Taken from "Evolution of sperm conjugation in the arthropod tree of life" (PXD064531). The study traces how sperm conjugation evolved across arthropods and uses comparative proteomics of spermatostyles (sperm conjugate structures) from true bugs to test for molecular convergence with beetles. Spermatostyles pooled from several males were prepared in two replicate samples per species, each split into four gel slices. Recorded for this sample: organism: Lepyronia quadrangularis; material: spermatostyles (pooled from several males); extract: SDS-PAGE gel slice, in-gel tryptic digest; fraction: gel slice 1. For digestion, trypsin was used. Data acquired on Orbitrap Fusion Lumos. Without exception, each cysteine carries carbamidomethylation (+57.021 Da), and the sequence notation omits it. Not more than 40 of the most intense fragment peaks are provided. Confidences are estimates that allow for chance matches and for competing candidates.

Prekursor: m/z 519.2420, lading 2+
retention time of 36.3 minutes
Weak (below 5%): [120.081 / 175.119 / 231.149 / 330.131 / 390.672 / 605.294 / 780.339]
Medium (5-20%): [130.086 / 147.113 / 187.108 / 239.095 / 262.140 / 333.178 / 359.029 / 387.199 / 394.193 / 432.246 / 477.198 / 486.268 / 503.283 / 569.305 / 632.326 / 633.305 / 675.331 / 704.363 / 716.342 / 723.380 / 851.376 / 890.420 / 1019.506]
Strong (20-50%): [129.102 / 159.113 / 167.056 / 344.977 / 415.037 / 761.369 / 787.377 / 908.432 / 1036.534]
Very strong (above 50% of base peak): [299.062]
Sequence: SVAM[+15.9949]M[+15.9949]VPDR, probability 0.90
Modifications: oxidation on M4 and oxidation on M5; Monoisotopic mass: 1036.4682 Da; Error: +1.2 ppm; Backbone bonds with an ion: 6 of 8; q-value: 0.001; Neutral mass: 1036.469 Da; Order taken from the database: S1-V2, P7-D8
Annotation:
159.11: a2
175.12: y1
187.11: b2
387.20: y3
390.67: y6++
486.27: y4
569.31: y5-CH4SO
633.31: y5
716.34: y6-CH4SO
780.34: y6
787.38: y7-CH4SO
851.38: y7